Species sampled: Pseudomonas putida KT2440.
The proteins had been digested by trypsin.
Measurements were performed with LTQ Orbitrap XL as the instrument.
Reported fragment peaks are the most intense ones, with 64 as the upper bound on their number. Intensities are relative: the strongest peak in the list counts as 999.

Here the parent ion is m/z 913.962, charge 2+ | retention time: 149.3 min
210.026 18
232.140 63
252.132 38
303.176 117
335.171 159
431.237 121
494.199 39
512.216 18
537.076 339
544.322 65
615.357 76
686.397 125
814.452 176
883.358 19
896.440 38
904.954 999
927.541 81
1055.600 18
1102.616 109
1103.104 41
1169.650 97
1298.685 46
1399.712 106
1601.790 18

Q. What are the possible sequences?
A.
#1 QPAMTENQLQAALQAGR	0.99

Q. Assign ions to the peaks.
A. y2 at 232.140 | y3 at 303.176 | y4 at 431.237 | b5-NH3 at 512.216 | y5 at 544.322 | y6 at 615.357 | y7 at 686.397 | y8 at 814.452 | b8-NH3 at 883.358 | prec-H2O++ at 904.954 | y9 at 927.541 | y10 at 1055.600 | y11 at 1169.650 | y12 at 1298.685 | y13 at 1399.712 | y15 at 1601.790

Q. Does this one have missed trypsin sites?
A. It has none.